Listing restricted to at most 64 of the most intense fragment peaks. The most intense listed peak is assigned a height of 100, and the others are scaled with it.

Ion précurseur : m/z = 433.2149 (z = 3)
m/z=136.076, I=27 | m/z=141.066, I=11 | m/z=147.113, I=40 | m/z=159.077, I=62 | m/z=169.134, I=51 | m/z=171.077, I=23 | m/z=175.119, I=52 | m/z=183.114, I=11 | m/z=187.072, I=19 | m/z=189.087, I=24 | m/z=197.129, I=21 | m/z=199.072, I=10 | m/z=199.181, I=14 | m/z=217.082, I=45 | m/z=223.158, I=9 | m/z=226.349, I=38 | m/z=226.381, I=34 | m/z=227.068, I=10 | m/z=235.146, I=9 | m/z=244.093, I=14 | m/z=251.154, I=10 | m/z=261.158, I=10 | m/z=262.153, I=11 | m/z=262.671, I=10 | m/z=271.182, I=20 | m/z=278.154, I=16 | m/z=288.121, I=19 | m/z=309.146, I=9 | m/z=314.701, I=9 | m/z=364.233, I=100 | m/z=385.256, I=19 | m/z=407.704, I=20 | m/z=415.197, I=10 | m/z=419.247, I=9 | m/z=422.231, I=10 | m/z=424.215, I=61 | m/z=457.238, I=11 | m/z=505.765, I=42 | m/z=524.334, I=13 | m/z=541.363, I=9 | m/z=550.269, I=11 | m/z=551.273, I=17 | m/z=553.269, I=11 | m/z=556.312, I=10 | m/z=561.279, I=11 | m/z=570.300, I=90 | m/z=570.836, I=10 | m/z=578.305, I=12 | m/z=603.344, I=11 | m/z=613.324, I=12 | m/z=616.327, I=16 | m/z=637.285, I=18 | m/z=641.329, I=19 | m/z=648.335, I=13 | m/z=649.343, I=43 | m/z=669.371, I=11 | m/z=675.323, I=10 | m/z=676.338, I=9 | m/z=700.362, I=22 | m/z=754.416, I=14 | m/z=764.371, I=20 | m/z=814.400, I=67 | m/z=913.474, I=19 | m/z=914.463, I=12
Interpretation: TGEPVNSGHMIR
Probability: 0.99
Other contenders: none
Mods: none; Molecular formula: C53H88N18O18S; Precursor mass error: -1.2 ppm; Bond coverage: 8 of 11; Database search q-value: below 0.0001; Protein match: Pleckstrin homology domain-containing family A member 7 (PLEKHA7, Q6IQ23); Neutral mass: 1296.623 Da
Annotation:
m/z=136.076, I=27 [unknown] | m/z=141.066, I=11 [b(2)-H2O] | m/z=147.113, I=40 [unknown] | m/z=159.077, I=62 [b(2)] | m/z=169.134, I=51 [unknown] | m/z=171.077, I=23 [unknown] | m/z=175.119, I=52 [y(1)] | m/z=183.114, I=11 [unknown] | m/z=187.072, I=19 [unknown] | m/z=189.087, I=24 [unknown] | m/z=197.129, I=21 [unknown] | m/z=199.072, I=10 [unknown] | m/z=199.181, I=14 [unknown] | m/z=217.082, I=45 [unknown] | m/z=223.158, I=9 [unknown] | m/z=226.349, I=38 [unknown] | m/z=226.381, I=34 [unknown] | m/z=227.068, I=10 [unknown] | m/z=235.146, I=9 [unknown] | m/z=244.093, I=14 [unknown] | m/z=251.154, I=10 [unknown] | m/z=261.158, I=10 [unknown] | m/z=262.153, I=11 [unknown] | m/z=262.671, I=10 [unknown] | m/z=271.182, I=20 [unknown] | m/z=278.154, I=16 [unknown] | m/z=288.121, I=19 [b(3)] | m/z=309.146, I=9 [unknown] | m/z=314.701, I=9 [unknown] | m/z=364.233, I=100 [unknown] | m/z=385.256, I=19 [unknown] | m/z=407.704, I=20 [y(7)++] | m/z=415.197, I=10 [unknown] | m/z=419.247, I=9 [y(3)] | m/z=422.231, I=10 [unknown] | m/z=424.215, I=61 [unknown] | m/z=457.238, I=11 [y(8)++] | m/z=505.765, I=42 [y(9)++] | m/z=524.334, I=13 [unknown] | m/z=541.363, I=9 [unknown] | m/z=550.269, I=11 [unknown] | m/z=551.273, I=17 [unknown] | m/z=553.269, I=11 [unknown] | m/z=556.312, I=10 [unknown] | m/z=561.279, I=11 [y(10)-H2O++] | m/z=570.300, I=90 [unknown] | m/z=570.836, I=10 [unknown] | m/z=578.305, I=12 [unknown] | m/z=603.344, I=11 [unknown] | m/z=613.324, I=12 [y(5)] | m/z=616.327, I=16 [unknown] | m/z=637.285, I=18 [unknown] | m/z=641.329, I=19 [unknown] | m/z=648.335, I=13 [unknown] | m/z=649.343, I=43 [unknown] | m/z=669.371, I=11 [unknown] | m/z=675.323, I=10 [unknown] | m/z=676.338, I=9 [unknown] | m/z=700.362, I=22 [y(6)] | m/z=754.416, I=14 [unknown] | m/z=764.371, I=20 [unknown] | m/z=814.400, I=67 [y(7)] | m/z=913.474, I=19 [y(8)] | m/z=914.463, I=12 [unknown]

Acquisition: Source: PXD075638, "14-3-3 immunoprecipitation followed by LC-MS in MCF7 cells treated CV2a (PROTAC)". organism=Homo sapiens. Proteins were digested with trypsin. Spectra from Orbitrap Exploris 480, fragmentation method HCD.